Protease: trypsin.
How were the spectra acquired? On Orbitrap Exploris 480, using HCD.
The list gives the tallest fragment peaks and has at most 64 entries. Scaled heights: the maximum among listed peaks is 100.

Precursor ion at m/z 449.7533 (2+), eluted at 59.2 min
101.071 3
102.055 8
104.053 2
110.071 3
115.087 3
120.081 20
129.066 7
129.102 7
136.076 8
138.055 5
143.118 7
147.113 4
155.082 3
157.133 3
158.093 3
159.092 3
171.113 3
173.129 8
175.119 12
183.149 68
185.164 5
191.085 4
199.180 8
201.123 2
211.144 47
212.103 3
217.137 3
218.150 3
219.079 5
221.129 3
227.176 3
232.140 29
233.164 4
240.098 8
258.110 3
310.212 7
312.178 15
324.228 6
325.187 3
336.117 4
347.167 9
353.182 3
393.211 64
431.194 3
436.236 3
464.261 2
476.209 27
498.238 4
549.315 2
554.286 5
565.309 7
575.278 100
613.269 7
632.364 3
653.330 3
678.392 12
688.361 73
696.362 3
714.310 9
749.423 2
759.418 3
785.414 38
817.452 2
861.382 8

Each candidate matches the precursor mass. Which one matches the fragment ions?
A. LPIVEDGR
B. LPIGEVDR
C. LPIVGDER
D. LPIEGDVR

Select A (LPIVEDGR). b and y ions matched: 10 for A, 7 for B, 8 for C and 7 for D.

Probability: 0.99
Assignments: y(5) 575.278 | y(6) 688.361 | a(2) 183.149 | y(7)^2+ 393.211 | b(2) 211.144 | y(7) 785.414 | y(2) 232.140 | y(4) 476.209 | y(1) 175.119 | y(3) 347.167 | imm. E 102.055 | internal PIV 310.212 | b(3) 324.228 | y(1)-NH3 158.093
Probable second peptide in the scan: EQIIFTDADHR, charge 3, m/z 448.89; its peaks: b(2) 258.110 | y(2) 312.178 | y(4) 498.238 | y(5) 613.269 | y(6) 714.310 | y(7) 861.382